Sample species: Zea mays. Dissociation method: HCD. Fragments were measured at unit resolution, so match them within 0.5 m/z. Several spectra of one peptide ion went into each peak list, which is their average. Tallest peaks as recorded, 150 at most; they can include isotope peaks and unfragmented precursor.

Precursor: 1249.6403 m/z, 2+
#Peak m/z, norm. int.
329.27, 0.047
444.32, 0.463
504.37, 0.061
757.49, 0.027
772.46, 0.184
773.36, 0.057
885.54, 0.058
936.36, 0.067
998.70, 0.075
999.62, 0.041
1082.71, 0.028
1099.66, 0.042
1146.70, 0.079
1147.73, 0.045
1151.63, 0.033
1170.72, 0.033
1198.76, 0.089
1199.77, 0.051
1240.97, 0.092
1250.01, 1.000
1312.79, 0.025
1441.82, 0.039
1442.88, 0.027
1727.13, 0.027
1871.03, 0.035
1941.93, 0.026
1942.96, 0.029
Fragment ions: 444.32 [y(4)]; 757.49 [y(7)]; 1727.13 [y(16)]; 329.27 [b(3)]; 772.46 [b(7)]; 998.70 [b(9)]; 1099.66 [b(10)]; 1198.76 [b(11)]; 1312.79 [b(12)]; 1441.82 [b(13)]; 1871.03 [b(17)]; 936.36 [b(17)(2+)]; 1941.93 [b(18)]; 1082.71 [b(10)-NH3]; 1170.72 [a(11)]; 1240.97 [parent-H2O(2+)]; 773.36 [b(7) M+1]; 999.62 [b(9) M+1]; 1199.77 [b(11) M+1]; 1442.88 [b(13) M+1]; 1942.96 [b(18) M+1]
Sequence: RDGSQLDLLTVNETAQEALPEAK, probability 99%
Backbone bonds with an ion: 11 of 22; Residues the ladder does not order: R1-G3, S4-D7, T14-Q16, P20-K23